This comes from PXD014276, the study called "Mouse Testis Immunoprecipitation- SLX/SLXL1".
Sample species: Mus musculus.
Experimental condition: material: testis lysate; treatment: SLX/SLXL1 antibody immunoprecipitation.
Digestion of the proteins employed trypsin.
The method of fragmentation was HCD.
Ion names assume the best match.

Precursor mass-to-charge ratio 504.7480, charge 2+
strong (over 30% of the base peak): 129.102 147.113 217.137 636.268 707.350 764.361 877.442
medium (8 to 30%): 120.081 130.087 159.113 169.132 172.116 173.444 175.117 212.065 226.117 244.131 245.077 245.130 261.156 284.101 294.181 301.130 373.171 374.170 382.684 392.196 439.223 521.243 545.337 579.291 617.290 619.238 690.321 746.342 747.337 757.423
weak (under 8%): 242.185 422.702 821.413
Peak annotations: y1 +K (147.113), y2 +N (261.156), y3 +M (392.196), y4 +E (521.243), y5 +D (636.268), y6 +K (764.361), y6^2 (382.684), y7 +L (877.442), y7^2 (439.223), b2 +ML (245.130), b5 +KDE (617.290), y1-H2O (129.102), y1-NH3 (130.087), y2-NH3 (244.131), y5-NH3 (619.238), y6-H2O (746.342), y6-NH3 (747.337), y6-NH3^2 (374.170), a2 (217.137), int LK (242.185), int DE (245.077), int KDE (373.171)
Top candidate: MLKDEMNK (confident, 99%)
Bond coverage: 7 of 7 | Protein: Outer dense fiber protein 2 (Odf2, A3KGV1) | Measured neutral mass: 1007.481 Da | Stretches of unproven order: none